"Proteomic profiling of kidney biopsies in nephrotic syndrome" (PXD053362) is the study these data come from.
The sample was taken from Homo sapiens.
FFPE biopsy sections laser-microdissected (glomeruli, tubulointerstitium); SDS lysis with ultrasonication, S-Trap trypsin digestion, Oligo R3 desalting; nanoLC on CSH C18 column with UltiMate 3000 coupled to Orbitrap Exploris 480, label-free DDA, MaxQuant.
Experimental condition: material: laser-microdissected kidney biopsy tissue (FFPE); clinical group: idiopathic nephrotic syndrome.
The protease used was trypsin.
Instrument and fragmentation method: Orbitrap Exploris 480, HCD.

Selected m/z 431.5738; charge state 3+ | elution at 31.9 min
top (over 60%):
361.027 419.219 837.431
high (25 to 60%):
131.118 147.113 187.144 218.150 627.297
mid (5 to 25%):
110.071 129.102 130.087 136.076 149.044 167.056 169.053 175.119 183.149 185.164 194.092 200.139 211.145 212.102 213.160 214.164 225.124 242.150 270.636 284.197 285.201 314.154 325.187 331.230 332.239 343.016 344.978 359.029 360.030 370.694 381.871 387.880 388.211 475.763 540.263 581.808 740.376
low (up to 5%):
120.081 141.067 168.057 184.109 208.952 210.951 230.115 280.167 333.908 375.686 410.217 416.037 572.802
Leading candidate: IQTLPLSHNNR - 99%
Precursor mass error: -0.1 ppm | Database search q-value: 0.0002 | Protein: Kallikrein-13 (KLK13, Q9UKR3) | Residues: 140-150 | Organism: Homo sapiens
Labelled peaks: [(110.071, "H immonium"), (175.119, "y1"), (225.124, "b2-NH3"), (242.150, "b2"), (270.636, "y4²⁺"), (314.154, "y5²⁺"), (325.187, "b3-H2O"), (370.694, "y6²⁺"), (410.217, "y7-H2O²⁺"), (419.219, "y7²⁺"), (475.763, "y8²⁺"), (540.263, "y4"), (581.808, "y10-NH3²⁺"), (627.297, "y5"), (740.376, "y6"), (837.431, "y7")]